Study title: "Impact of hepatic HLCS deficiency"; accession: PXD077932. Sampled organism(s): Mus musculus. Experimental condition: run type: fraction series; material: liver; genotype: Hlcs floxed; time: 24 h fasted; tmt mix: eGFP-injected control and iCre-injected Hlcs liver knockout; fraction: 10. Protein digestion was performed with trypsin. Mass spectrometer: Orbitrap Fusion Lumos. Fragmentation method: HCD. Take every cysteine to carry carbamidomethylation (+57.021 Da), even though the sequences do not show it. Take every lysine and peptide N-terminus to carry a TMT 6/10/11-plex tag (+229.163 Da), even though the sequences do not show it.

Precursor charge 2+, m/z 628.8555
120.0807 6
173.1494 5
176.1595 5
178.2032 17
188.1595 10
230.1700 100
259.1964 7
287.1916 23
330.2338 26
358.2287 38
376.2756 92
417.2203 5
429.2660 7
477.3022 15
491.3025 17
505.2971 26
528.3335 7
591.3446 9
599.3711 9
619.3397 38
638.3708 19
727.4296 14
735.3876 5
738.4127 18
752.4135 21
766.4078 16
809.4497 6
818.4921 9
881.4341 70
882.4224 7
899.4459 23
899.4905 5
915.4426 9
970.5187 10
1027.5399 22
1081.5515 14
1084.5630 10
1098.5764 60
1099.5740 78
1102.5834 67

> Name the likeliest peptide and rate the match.
GAFNFDK - 0.99

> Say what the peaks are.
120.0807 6 F immonium
173.1494 5 ?
176.1595 5 ?
178.2032 17 ?
188.1595 10 ?
230.1700 100 intact tag
259.1964 7 a1
287.1916 23 b1
330.2338 26 a2
358.2287 38 b2
376.2756 92 y1
417.2203 5 ?
429.2660 7 ?
477.3022 15 a3
491.3025 17 y2
505.2971 26 b3
528.3335 7 ?
591.3446 9 a4
599.3711 9 ?
619.3397 38 b4
638.3708 19 y3
727.4296 14 ?
735.3876 5 y4-NH3
738.4127 18 a5
752.4135 21 y4
766.4078 16 b5
809.4497 6 ?
818.4921 9 ?
881.4341 70 b6
882.4224 7 ?
899.4459 23 ?
899.4905 5 y5
915.4426 9 ?
970.5187 10 y6
1027.5399 22 ?
1081.5515 14 ?
1084.5630 10 ?
1098.5764 60 ?
1099.5740 78 ?
1102.5834 67 ?

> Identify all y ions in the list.
y1, y2, y3, y4, y5 and y6.

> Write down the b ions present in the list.
b1, b2, b3, b4, b5 and b6.